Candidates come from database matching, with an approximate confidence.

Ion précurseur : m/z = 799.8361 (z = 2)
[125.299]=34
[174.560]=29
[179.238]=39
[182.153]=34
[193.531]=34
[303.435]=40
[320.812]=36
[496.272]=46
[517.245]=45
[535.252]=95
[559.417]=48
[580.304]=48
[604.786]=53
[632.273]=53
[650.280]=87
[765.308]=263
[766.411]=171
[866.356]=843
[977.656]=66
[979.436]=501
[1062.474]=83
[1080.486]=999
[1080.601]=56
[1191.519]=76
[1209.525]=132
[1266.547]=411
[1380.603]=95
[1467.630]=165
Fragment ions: y4 = 535.25, y5 +D = 650.28, y6 +D = 765.31, y7 +T = 866.36, y8 +L = 979.44, y9 +T = 1080.49, y10 +E = 1209.53, y11 +G = 1266.55, y12 +N = 1380.60, y13 +S = 1467.63, y4-H2O = 517.25, y5-H2O = 632.27, y9-H2O = 1062.47, y10-H2O = 1191.52
Proposed peptides:
  MSNGETLTDDEQMK (confidence 99%)
Chemical formula: C62H103N17O28S2; Calculated monoisotopic mass: 1597.6600 Da; Mass error: -1.5 ppm; Matched intensity: 84%; Organism: Staphylococcus aureus; Order taken from the database: E11-K14

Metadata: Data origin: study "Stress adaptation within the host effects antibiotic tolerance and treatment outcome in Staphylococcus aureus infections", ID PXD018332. Sample organism: Staphylococcus aureus. Sample details: extract: insoluble protein fraction, trypsin digest. The proteins underwent trypsin digestion. The instrument in this experiment was Q Exactive.